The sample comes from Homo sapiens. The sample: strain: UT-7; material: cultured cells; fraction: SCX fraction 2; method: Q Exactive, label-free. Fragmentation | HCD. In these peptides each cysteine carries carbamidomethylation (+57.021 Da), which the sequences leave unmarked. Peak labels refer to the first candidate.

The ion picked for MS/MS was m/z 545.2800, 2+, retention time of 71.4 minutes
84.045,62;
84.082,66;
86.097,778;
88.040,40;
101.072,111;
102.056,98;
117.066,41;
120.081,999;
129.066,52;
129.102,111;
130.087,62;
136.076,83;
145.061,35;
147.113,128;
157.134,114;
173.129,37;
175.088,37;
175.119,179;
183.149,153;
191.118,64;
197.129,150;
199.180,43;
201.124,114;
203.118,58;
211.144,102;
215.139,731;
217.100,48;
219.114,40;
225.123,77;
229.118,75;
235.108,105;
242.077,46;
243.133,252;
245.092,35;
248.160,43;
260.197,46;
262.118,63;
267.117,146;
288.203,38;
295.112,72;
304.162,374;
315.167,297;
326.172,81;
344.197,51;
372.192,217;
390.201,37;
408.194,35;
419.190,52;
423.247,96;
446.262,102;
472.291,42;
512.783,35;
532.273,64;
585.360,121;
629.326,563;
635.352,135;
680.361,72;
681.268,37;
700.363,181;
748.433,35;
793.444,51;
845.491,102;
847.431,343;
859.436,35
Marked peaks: 84.045 (immonium E-H2O); 86.097 (immonium L/I); 88.040 (immonium D); 102.056 (a1); 120.081 (immonium F); 175.119 (y1); 183.149 (internal PL-CO); 191.118 (internal FA-CO); 201.124 (internal LD-CO); 211.144 (internal PL); 215.139 (a2); 219.114 (internal FA); 225.123 (b2-H2O); 229.118 (internal LD); 243.133 (b2); 304.162 (y2); 315.167 (y5 2+); 326.172 (internal PLD); 372.192 (b3-H2O); 390.201 (b3); 419.190 (y3); 532.273 (y4); 629.326 (y5); 700.363 (y6); 847.431 (y7)
Ranking:
1. EIFAPLDER | highly likely, 90%
Mods: none; Elemental formula: C49H76N12O16; Monoisotopic mass: 1088.5502 Da; Share of listed intensity explained: 69%; Precursor neutral mass: 1088.545 Da; Order not shown by the fragments: E1-I2